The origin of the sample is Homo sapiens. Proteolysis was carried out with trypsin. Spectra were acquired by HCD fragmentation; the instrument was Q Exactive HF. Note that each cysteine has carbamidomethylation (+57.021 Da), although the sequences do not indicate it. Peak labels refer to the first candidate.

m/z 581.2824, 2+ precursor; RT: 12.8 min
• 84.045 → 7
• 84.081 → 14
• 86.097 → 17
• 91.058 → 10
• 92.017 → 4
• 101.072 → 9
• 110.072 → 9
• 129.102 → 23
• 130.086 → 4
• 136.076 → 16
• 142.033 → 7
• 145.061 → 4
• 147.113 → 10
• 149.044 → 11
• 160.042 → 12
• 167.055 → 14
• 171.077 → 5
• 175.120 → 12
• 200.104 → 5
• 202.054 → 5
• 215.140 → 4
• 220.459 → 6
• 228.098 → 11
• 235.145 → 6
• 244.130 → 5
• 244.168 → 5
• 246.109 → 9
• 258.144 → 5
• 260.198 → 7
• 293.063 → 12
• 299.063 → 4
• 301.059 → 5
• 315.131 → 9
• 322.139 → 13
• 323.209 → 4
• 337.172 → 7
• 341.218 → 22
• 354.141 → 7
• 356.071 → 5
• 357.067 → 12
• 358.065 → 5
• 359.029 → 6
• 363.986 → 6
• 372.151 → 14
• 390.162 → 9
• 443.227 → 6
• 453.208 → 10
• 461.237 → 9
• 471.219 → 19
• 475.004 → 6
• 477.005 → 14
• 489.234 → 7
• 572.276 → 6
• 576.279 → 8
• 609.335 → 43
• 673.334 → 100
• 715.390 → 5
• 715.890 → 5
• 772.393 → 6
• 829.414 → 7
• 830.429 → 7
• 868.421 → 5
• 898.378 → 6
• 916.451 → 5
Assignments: y1 +K = 147.113; y6 = 576.279; y7 +P = 673.334; y7^2+ = 337.172; y8 +V = 772.393; y9 +G = 829.414; y10 +S = 916.451; b2 +SG = 145.061; b3 +T = 246.109; b5 +SG = 390.162; b6 +V = 489.234; y1-18 = 129.102; y1-17 = 130.086; y3-17 = 244.130; y7-64 = 609.335; b3-18 = 228.098; b4-18 = 315.131; b5-18 = 372.151; b6-18 = 471.219; a6 = 461.237; precursor-18^2+ = 572.276; immonium K-17 = 84.081
ID: SGTSGVPPM[Oxidation]AGGK, confident
Molecular formula: C47H80N14O18S | Explained intensity: 49% | Cleavages seen: 7 of 12 | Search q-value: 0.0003 | Taxon: Homo sapiens | Neutral mass: 1160.550 Da | Residues the ladder does not order: S1-G2, P8-G12